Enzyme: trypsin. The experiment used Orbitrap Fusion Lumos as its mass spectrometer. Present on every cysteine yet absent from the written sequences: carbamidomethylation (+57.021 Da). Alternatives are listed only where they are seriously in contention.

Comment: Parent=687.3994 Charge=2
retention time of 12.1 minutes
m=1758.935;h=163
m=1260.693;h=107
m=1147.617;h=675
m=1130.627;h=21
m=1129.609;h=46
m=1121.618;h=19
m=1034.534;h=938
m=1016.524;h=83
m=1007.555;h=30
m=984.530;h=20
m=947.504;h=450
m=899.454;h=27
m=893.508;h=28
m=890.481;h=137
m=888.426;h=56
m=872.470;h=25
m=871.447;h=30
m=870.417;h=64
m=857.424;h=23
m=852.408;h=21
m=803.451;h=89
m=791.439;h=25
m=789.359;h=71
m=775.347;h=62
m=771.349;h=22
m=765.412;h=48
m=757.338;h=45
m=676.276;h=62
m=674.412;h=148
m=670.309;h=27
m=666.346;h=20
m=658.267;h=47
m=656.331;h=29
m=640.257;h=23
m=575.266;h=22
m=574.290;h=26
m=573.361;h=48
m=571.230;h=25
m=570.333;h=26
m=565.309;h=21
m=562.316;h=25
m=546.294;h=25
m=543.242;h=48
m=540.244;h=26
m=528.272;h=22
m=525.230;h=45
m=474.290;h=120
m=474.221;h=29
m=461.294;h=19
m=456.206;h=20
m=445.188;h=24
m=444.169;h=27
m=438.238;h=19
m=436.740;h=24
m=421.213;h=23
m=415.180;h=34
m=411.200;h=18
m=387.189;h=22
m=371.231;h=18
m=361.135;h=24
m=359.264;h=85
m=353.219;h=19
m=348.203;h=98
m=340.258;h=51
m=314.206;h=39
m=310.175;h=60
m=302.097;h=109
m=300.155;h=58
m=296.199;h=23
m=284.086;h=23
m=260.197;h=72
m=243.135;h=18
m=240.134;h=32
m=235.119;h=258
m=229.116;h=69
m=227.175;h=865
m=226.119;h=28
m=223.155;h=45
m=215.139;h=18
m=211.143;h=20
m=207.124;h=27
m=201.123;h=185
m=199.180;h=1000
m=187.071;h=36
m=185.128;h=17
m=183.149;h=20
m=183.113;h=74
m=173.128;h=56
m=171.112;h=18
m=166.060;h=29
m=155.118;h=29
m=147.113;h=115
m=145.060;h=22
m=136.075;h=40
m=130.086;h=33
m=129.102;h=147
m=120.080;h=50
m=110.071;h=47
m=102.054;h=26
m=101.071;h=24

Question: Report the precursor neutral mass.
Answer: 1372.784 Da, obtained as 2 × (m/z − 1.00728).

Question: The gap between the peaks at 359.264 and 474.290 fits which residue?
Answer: Difference 115.026, in line with aspartate (D) (residue mass 115.027).

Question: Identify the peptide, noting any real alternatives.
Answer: ILLSGSETVDVLK
ID confidence: 99%

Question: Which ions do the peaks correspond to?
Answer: 102.054 is imm. E; 129.102 is y1-H2O; 130.086 is y1-NH3; 145.060 is internal SG; 147.113 is y1; 173.128 is internal LS-CO; 183.113 is internal LS-H2O; 199.180 is a2; 201.123 is internal LS; 227.175 is b2; 260.197 is y2; 314.206 is internal LLS; 340.258 is b3; 359.264 is y3; 361.135 is internal SGSE; 436.740 is y8-H2O++; 445.188 is internal ETVD; 474.290 is y4; 565.309 is y11-H2O++; 573.361 is y5; 674.412 is y6; 803.451 is y7; 872.470 is y8-H2O; 890.481 is y8; 947.504 is y9; 1016.524 is y10-H2O; 1034.534 is y10; 1129.609 is y11-H2O; 1147.617 is y11; 1260.693 is y12

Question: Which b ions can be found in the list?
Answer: b2 and b3.

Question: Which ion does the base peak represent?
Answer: The peak at m/z 199.180 belongs to a2, i.e. the first 2 residues (IL), charge 1+, minus CO.

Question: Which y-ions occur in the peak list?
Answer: y1, y2, y3, y4, y5, y6, y7, y8, y9, y10, y11 and y12.

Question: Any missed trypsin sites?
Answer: None were missed.